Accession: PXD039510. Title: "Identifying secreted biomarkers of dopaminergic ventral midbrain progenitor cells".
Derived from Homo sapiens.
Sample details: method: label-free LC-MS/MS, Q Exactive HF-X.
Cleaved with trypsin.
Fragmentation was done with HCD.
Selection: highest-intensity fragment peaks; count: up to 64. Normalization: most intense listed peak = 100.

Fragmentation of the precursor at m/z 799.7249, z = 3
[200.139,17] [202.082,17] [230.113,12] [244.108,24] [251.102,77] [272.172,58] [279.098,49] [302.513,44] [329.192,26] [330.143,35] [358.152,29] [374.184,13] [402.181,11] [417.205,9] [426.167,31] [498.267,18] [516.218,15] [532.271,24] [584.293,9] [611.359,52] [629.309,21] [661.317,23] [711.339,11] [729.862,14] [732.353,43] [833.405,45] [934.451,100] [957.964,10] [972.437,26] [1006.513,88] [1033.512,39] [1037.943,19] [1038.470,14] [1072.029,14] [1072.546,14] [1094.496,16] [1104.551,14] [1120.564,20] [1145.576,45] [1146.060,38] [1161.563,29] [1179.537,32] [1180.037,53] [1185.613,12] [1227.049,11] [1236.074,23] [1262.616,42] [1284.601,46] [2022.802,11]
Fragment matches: 934.451 (y8), 833.405 (y7), 732.353 (y6), 1262.616 (y12), 1033.512 (y9), 330.143 (b3), 1161.563 (y11), 532.271 (y4), 661.317 (y5), 202.082 (b2), 729.862 (y14++), 1104.551 (y10), 230.113 (int TGA), 417.205 (y7++)
Assignment: SNQFFSLDPVTGAVTTAEELDR, probability 0.99
Mods: none
Calculated monoisotopic mass: 2396.1496 Da
Error: +1.4 ppm
Matched intensity: 31%
Cleavages seen: 12 of 21
From protein: Cadherin EGF LAG seven-pass G-type receptor 2 (CELSR2, Q9HCU4)
Species: Homo sapiens
Observed mass: 2396.153 Da
Order taken from the database: S1-N2, F4-D8, P9-V10, E19-R22